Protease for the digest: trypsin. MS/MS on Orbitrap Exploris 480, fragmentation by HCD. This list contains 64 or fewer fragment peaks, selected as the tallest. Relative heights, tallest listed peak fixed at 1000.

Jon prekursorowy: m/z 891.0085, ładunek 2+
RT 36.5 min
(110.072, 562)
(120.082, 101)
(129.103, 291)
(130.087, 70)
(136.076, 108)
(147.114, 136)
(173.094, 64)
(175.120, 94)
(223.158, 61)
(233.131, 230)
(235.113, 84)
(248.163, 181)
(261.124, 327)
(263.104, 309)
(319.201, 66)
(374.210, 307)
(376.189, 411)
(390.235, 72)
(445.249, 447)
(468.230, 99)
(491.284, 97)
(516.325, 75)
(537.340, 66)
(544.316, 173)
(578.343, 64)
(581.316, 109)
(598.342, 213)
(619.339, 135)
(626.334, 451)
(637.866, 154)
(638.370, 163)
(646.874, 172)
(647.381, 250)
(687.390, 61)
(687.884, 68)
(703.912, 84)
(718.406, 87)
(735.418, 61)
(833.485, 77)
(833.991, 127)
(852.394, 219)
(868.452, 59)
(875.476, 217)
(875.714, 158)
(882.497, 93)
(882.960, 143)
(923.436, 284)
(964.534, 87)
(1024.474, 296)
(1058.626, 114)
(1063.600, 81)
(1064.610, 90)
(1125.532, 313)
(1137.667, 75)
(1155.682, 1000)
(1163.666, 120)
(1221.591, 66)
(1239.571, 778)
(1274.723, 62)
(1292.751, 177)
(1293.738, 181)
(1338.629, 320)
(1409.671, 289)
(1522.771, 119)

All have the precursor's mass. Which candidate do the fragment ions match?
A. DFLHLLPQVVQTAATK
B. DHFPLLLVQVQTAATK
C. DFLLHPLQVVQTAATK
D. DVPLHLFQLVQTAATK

Choice C (DFLLHPLQVVQTAATK). Count the b and y ions that match: 15 for A, 10 for B, 18 for C and 10 for D.

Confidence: very strong, 99%
Annotated peaks: 110.07: imm. H; 120.08: imm. F; 129.10: y1-H2O+; 130.09: y1-NH3+; 147.11: y1+; 173.09: int TA; 235.11: a2+; 248.16: y2+; 263.10: b2+; 319.20: y3+; 376.19: b3+; 390.24: y4+; 491.28: y5+; 537.34: int PLQVV; 578.34: y11++; 598.34: a5+; 619.34: y6+; 626.33: b5+; 637.87: y12-H2O++; 638.37: y12-NH3++; 646.87: y12++; 647.38: y12++ iso1; 687.39: b12-H2O++; 687.88: b12-NH3++; 718.41: y7+; 833.49: y15++; 833.99: y15++ iso1; 882.50: parent-NH3++; 964.53: b8+; 1058.63: y10+; 1063.60: b9+; 1064.61: b9+ iso1; 1137.67: y11-H2O+; 1155.68: y11+; 1274.72: y12-H2O+; 1292.75: y12+